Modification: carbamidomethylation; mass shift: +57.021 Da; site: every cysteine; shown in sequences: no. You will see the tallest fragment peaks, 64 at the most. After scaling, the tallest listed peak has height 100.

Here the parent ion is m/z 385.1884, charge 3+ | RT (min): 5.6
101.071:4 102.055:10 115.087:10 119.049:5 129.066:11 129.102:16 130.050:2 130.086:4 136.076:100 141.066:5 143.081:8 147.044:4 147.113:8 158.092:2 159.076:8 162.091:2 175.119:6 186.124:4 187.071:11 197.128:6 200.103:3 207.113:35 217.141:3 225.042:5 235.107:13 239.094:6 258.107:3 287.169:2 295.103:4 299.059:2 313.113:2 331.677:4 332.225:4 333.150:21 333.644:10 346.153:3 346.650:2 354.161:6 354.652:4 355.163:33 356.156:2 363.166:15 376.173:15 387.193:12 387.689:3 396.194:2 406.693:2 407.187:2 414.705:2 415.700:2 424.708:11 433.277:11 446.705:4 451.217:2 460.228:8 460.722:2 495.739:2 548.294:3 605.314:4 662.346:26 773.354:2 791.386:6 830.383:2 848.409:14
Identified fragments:
int(AG-CO)	101.071
imm E	102.055
int(AA-CO)	115.087
int(AG)	129.066
y1-H2O	129.102
y1-NH3	130.086
imm Y	136.076
int(TG-H2O)	141.066
int(AA)	143.081
y1	147.113
int(TG)	159.076
int(GK)	186.124
int(GE)	187.071
int(AAG)	200.103
a2	207.113
y4^2	217.141
b2	235.107
int(AGE)	258.107
int(TGK)	287.169
y7^2	331.677
y3	332.225
b4	363.166
y8-H2O^2	387.193
y8-NH3^2	387.689
y8^2	396.194
y9-H2O^2	415.700
y9^2	424.708
y4	433.277
y10-H2O^2	451.217
y10^2	460.228
y11^2	495.739
y7	662.346
y8	791.386
y9	848.409
Likeliest peptide: YAAGEGGDTGKK 99%
Modifications: none
Explained intensity: 70%
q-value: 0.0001

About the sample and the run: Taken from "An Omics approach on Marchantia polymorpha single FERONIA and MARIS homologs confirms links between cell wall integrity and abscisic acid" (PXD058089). The sample was sourced from Marchantia polymorpha. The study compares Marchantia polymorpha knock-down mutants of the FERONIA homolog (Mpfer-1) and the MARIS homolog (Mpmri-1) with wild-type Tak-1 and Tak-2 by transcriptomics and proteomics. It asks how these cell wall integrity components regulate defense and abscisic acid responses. Experimental condition: run type: fraction series; material: thallus with rhizoids; pooled conditions: Tak-1, Tak-2, Mpfer-1, Mpmri-1; extract: strong cation exchange fractionation; fraction: SCX fraction 5. Enzymatic digestion was performed using trypsin. Data were collected with HCD fragmentation on Q Exactive Plus.